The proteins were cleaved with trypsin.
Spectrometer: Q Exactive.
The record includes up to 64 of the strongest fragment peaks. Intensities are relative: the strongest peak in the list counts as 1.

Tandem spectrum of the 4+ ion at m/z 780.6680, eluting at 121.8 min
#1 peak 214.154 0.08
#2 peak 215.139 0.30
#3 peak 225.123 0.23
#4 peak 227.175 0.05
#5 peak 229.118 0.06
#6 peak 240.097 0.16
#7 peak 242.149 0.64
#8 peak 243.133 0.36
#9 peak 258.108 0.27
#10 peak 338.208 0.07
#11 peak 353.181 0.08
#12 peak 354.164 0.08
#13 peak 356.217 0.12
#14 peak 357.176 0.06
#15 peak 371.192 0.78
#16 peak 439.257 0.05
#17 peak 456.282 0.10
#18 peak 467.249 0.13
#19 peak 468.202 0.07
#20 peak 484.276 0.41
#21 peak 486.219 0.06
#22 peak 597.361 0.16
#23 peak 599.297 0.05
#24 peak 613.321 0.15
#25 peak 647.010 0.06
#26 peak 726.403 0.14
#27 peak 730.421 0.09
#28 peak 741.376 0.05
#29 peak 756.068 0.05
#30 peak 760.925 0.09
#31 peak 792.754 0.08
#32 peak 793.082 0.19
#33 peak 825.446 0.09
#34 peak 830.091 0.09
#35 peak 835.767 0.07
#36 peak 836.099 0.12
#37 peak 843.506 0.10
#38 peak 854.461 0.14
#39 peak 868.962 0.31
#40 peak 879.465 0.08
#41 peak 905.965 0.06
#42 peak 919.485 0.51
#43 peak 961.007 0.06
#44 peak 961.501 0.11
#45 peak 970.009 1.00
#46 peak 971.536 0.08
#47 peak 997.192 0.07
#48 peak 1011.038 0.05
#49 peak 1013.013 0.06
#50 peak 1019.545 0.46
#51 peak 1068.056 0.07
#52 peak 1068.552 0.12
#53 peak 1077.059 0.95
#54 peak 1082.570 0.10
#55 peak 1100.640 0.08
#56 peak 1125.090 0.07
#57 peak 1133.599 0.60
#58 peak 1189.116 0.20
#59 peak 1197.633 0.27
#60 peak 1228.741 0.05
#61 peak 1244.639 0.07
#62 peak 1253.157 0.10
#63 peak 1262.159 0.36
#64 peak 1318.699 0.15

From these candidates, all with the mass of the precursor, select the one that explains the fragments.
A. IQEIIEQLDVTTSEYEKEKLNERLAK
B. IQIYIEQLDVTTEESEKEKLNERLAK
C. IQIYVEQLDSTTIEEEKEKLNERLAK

IQEIIEQLDVTTSEYEKEKLNERLAK, candidate A. Matched b and y ion counts: 26 for A, 5 for B and 5 for C.

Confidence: 0.99
Fragment assignments: 214.154 = a_2 | 215.139 = internal-EI-CO | 225.123 = b_2-NH3 | 227.175 = internal-II | 229.118 = internal-LD | 240.097 = internal-QE-H2O | 242.149 = b_2 | 243.133 = internal-EI | 258.108 = internal-QE | 338.208 = internal-EII-H2O | 353.181 = b_3-H2O | 354.164 = b_3-NH3 | 356.217 = internal-EII | 357.176 = internal-QLD | 371.192 = b_3 | 456.282 = a_4 | 467.249 = b_4-NH3 | 484.276 = b_4 | 486.219 = internal-EQLD | 597.361 = b_5 | 613.321 = y_15+++ | 647.010 = y_16+++ | 726.403 = b_6 | 730.421 = y_6 | 756.068 = y_19+++ | 760.925 = y_12++ | 825.446 = y_13++ | 843.506 = y_7 | 854.461 = b_7 | 868.962 = y_14++ | 879.465 = y_22+++ | 919.485 = y_15++ | 961.007 = y_16-H2O++ | 961.501 = y_16-NH3++ | 970.009 = y_16++ | 1011.038 = y_17-NH3++ | 1019.545 = y_17++ | 1068.056 = y_18-H2O++ | 1068.552 = y_18-NH3++ | 1077.059 = y_18++ | 1082.570 = b_9 | 1100.640 = y_9 | 1125.090 = y_19-NH3++ | 1133.599 = y_19++ | 1189.116 = y_20-NH3++ | 1197.633 = y_20++ | 1228.741 = y_10 | 1262.159 = y_21++ | 1318.699 = y_22++